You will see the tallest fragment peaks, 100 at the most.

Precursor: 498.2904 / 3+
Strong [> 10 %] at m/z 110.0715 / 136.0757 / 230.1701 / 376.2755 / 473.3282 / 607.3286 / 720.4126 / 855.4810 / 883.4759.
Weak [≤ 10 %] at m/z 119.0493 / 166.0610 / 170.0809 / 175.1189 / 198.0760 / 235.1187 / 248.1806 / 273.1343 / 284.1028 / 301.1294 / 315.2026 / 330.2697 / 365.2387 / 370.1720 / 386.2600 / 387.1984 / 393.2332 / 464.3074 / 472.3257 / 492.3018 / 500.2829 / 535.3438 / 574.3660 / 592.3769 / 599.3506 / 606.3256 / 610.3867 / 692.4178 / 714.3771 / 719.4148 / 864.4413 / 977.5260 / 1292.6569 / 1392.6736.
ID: [TMT6plex]-YVDLYHPK[TMT6plex]
Assignment confidence: confident, 99%
Mods: a TMT 6/10/11-plex tag on the N-terminus and a TMT 6/10/11-plex tag on K8 | Molecular formula: C66[13C]8H111N13[15N]2O17 | Calculated monoisotopic mass: 1491.8491 Da | Explained intensity: 90% | Backbone bonds with an ion: 7 of 7 | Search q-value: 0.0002 | Residues whose order the peaks leave open: none
Fragment ions:
376.2755 y1
473.3282 y2
610.3867 y3
393.2332 b1
492.3018 b2
607.3286 b3
720.4126 b4
883.4759 b5
592.3769 y3-H2O
365.2387 a1
464.3074 a2
692.4178 a4
855.4810 a5
235.1187 internal HP
273.1343 internal YH-CO
301.1294 internal YH
110.0715 imm. H
136.0757 imm. Y
230.1701 whole tag

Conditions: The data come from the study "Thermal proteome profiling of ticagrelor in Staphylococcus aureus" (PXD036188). Sample: Staphylococcus aureus. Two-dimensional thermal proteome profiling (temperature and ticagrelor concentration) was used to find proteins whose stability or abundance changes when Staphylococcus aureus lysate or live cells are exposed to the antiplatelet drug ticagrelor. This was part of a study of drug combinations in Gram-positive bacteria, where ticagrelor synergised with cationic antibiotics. The sample: tmt mix: ticagrelor doses and temperatures (2D thermal proteome profiling). Proteins were proteolysed with trypsin. Measured on Q Exactive.